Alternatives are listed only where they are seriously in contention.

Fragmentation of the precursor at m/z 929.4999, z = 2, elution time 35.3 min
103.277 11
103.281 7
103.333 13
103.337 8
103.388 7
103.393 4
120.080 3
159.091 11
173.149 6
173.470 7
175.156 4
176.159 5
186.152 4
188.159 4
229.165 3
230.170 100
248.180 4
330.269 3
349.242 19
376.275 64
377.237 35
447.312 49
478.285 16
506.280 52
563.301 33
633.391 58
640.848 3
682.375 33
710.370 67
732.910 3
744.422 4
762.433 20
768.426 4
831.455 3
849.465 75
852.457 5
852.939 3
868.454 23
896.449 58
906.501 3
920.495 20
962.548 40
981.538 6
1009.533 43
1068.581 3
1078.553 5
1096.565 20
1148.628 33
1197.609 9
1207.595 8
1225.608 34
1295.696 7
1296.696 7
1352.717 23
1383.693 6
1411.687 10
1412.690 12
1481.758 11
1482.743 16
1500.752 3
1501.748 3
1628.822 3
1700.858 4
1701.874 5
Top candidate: [TMT6plex]-FEGFWLSEWAK[TMT6plex] - 0.99
Formula: C86[13C]8H130N16[15N]2O21; Theoretical neutral mass: 1856.9867 Da; Mass error: -0.8 ppm; Intensity explained: 87%; Cleavages seen: 10 of 10; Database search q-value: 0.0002; Residues whose order the peaks leave open: none
Explained peaks:
m/z 120.080: immonium F
m/z 159.091: immonium W
m/z 230.170: intact tag
m/z 349.242: a1
m/z 376.275: y1
m/z 377.237: b1
m/z 447.312: y2
m/z 478.285: a2
m/z 506.280: b2
m/z 563.301: b3
m/z 633.391: y3
m/z 682.375: a4
m/z 710.370: b4
m/z 744.422: y4-H2O
m/z 762.433: y4
m/z 831.455: y5-H2O
m/z 849.465: y5
m/z 868.454: a5
m/z 896.449: b5
m/z 920.495: prec-H2O²⁺
m/z 962.548: y6
m/z 981.538: a6
m/z 1009.533: b6
m/z 1078.553: b7-H2O
m/z 1096.565: b7
m/z 1148.628: y7
m/z 1197.609: a8
m/z 1207.595: b8-H2O
m/z 1225.608: b8
m/z 1295.696: y8
m/z 1296.696: y8 13C
m/z 1352.717: y9
m/z 1383.693: a9
m/z 1411.687: b9
m/z 1412.690: b9 13C
m/z 1481.758: y10

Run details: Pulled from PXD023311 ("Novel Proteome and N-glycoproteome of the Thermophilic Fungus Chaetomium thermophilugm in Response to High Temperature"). Taxon: Thermochaetoides thermophila. Proteolysis was carried out with trypsin. Fragmentation by HCD; spectra measured on Q Exactive Plus.